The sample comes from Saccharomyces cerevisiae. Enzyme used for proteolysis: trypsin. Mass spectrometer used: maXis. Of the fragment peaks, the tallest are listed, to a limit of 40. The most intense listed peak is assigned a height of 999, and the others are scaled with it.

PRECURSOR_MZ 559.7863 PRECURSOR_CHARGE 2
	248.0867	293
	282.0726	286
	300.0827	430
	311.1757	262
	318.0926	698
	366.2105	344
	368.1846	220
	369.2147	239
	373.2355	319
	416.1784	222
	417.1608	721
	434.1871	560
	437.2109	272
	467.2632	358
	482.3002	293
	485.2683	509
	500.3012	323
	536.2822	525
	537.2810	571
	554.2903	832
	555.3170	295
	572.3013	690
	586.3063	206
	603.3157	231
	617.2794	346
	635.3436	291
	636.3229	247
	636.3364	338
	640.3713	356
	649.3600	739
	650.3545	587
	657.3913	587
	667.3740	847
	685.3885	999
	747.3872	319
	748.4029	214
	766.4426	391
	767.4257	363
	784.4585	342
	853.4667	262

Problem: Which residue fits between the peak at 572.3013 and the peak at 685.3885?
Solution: The observed gap, 113.0872, agrees with the residue mass of leucine or isoleucine (L/I), 113.0841.

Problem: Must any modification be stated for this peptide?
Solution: None.

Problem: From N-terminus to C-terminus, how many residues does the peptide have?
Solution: Number of residues: 11.

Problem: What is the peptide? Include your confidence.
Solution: VGQSLSIVSND
Match probability: 99%

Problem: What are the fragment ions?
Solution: 685.3885: b7; 667.3740: b7-H2O; 554.2903: b6-H2O; 417.1608: y4-NH3; 318.0926: y3-NH3; 572.3013: b6; 657.3913: a7; 434.1871: y4; 485.2683: b5; 766.4426: b8-H2O; 767.4257: b8-NH3; 467.2632: b5-H2O; 617.2794: y6-NH3; 784.4585: b8; 747.3872: y7; 248.0867: y2; 853.4667: b9-H2O; 416.1784: y4-H2O